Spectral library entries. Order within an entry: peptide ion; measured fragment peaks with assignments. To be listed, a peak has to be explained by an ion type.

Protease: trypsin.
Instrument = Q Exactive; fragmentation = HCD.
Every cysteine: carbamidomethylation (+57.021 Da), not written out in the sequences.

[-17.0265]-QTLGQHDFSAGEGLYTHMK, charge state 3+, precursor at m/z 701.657
<peaks>
120.081 ... 25% <immonium F>
129.102 ... 36% <y1-H2O>
136.076 ... 52% <immonium Y>
147.112 ... 25% <y1>
187.071 ... 43% <int(GE)>
239.114 ... 20% <int(TH)>
244.092 ... 23% <int(GEG)>
253.092 ... 25% <int(HD)>
269.106 ... 20% <int(HM)>
278.153 ... 37% <y2>
402.176 ... 21% <int(YTH)>
415.211 ... 50% <y3>
425.221 ... 20% <y7++>
516.259 ... 61% <y4>
648.308 ... 29% <b6>
679.321 ... 100% <y5>
763.336 ... 65% <b7>
792.404 ... 19% <y6>
849.428 ... 93% <y7>
882.403 ... 18% <a8>
910.402 ... 66% <b8>
979.427 ... 83% <b9-H2O>
997.432 ... 44% <b9>
1035.489 ... 49% <y9>
1050.463 ... 26% <b10-H2O>
1068.475 ... 17% <b10>
1125.490 ... 46% <b11>
1311.546 ... 31% <b13>
</peaks>
Confidence in the match: 99%

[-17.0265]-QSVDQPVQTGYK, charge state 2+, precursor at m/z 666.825
<peaks>
129.102 ... 14% <y1-H2O>
130.086 ... 8% <y1-NH3>
136.076 ... 11% <immonium Y>
147.113 ... 14% <y1>
215.102 ... 11% <int(VD)>
244.093 ... 23% <int(DQ)>
270.145 ... 9% <a3>
280.129 ... 13% <b3-H2O>
298.139 ... 14% <b3>
325.187 ... 14% <int(QPV)>
367.200 ... 9% <y3>
396.716 ... 7% <y7++>
413.166 ... 29% <b4>
430.193 ... 9% <int(SVDQ)>
451.741 ... 8% <y8-H2O++>
468.245 ... 29% <y4>
578.291 ... 6% <y5-H2O>
579.278 ... 14% <y5-NH3>
596.303 ... 15% <y5>
646.320 ... 6% <int(PVQTGY)>
695.376 ... 8% <y6>
774.416 ... 8% <y7-H2O>
792.423 ... 100% <y7>
903.451 ... 13% <y8-NH3>
</peaks>
Confidence in the match: 99%

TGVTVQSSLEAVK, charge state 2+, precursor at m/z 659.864
<peaks>
129.102 ... 67% <y1-H2O>
130.086 ... 39% <y1-NH3>
147.112 ... 80% <y1>
159.076 ... 66% <b2>
258.143 ... 58% <b3>
341.182 ... 100% <b4-H2O>
359.192 ... 54% <b4>
733.408 ... 83% <y7>
844.440 ... 81% <y8-NH3>
861.466 ... 91% <y8>
960.542 ... 69% <y9>
1061.584 ... 94% <y10>
</peaks>
Confidence in the match: 99%

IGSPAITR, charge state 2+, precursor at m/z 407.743
<peaks>
141.102 ... 7% <int(PA-CO)>
143.118 ... 27% <a2>
153.102 ... 10% <b2-H2O>
169.097 ... 11% <int(PA)>
171.112 ... 6% <b2>
175.119 ... 18% <y1>
258.144 ... 8% <b3>
259.141 ... 8% <y2-NH3>
276.168 ... 17% <y2>
279.174 ... 68% <y5++>
282.181 ... 5% <int(PAI)>
389.252 ... 25% <y3>
460.287 ... 52% <y4>
540.316 ... 5% <y5-NH3>
557.340 ... 100% <y5>
627.344 ... 4% <y6-NH3>
</peaks>
Confidence in the match: 99%